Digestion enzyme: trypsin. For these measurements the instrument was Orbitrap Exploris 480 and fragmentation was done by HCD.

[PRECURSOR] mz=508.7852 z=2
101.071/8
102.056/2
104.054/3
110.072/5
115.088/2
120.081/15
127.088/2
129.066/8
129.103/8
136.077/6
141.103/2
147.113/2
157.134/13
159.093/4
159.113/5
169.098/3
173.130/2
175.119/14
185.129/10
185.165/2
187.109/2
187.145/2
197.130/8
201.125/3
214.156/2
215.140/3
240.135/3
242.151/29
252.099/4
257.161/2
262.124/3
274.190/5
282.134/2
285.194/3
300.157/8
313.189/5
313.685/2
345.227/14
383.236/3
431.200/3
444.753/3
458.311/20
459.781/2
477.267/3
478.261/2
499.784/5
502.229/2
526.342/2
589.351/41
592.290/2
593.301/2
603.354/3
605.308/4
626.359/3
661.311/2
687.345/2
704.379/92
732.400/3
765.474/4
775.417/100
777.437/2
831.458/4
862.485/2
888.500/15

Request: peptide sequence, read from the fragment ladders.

Given a precursor m/z of 508.7852 and a charge of 2+, the neutral mass equals 1015.556 Da.

With water plus a proton (19.018) as the starting point, the y ladder from the C-terminus reads:
y1 175.119: +156.101 = R
y2 274.190: +99.071 = V
y3 345.227: +71.037 = A
y4 458.311: +113.084 = L/I
y5 589.351: +131.040 = M
y6 704.379: +115.028 = D
y7 775.417: +71.038 = A
y8 888.500: +113.083 = L/I
Spacing between the final y ion and MH+: 128.06 = possibly Q, or A + G

Start at 1.007 (a proton) and follow the b series from the N-terminus:
b 129.066: +128.059 = possibly Q, or A + G
b 242.151: +113.085 = L/I
b 313.189: +71.038 = A

Sequence with mass gaps: [128.059]LADMLAVR. Each L may be isoleucine.

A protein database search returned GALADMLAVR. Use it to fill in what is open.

128.059: GA, 128.059 by calculation
Whole peptide: calculated 1015.548 Da, measured 1015.556.

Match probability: 99%
What each peak is: a2 = 101.071, imm(M) = 104.054, b2 = 129.066, AL-CO internal = 157.134, y1 = 175.119, AL internal = 185.129, a3 = 214.156, b3 = 242.151, y2-NH3 = 257.161, y2 = 274.190, a4 = 285.194, LAD internal = 300.157, b4 = 313.189, y3 = 345.227, LADM internal = 431.200, y8²⁺ = 444.753, y4 = 458.311, prec-H2O²⁺ = 499.784, y5 = 589.351, y6 = 704.379, y7 = 775.417, y8 = 888.500